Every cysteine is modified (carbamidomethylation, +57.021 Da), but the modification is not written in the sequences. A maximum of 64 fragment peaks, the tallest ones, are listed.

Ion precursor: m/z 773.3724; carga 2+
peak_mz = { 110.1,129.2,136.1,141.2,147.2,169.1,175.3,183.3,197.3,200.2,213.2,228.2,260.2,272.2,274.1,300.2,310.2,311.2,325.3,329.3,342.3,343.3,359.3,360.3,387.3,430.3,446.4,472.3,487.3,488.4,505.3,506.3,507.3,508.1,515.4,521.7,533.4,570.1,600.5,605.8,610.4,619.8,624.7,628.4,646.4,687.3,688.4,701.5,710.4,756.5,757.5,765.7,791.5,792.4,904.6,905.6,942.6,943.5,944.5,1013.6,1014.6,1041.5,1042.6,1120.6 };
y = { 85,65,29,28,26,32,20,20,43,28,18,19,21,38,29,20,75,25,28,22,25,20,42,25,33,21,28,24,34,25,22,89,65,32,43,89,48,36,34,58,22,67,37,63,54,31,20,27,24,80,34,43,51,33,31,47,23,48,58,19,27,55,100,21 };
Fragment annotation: 147.2 y1 | 359.3 y3 | 430.3 y4 | 687.3 y6 | 942.6 y9 | 1041.5 y10 | 228.2 b2 | 342.3 b3 | 505.3 b4 | 701.5 b6 | 325.3 b3-NH3 | 487.3 b4-H2O | 200.2 a2 | 136.1 Y immonium
Assignment: QVNYVPGTPCAPDK
Confidence: 99%
Runners-up: none found
Modifications: only the fixed ones
Elemental formula: C67H104N18O22S
Precursor error: +0.6 ppm
Explained intensity: 17%
Bond coverage: 9 of 13
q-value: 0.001
Order not fixed by the main ion series: Q1-V2, G7-T8, P9-C10, P12-D13

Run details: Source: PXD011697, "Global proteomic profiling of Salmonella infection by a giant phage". Recorded for this sample: organism: Salmonella enterica serovar Typhimurium; material: cells; medium: M9CA medium with glucose. Cleaved with trypsin. The instrument in this experiment was Orbitrap Fusion Lumos. Fragment masses are of low resolution, good to about 0.5 m/z.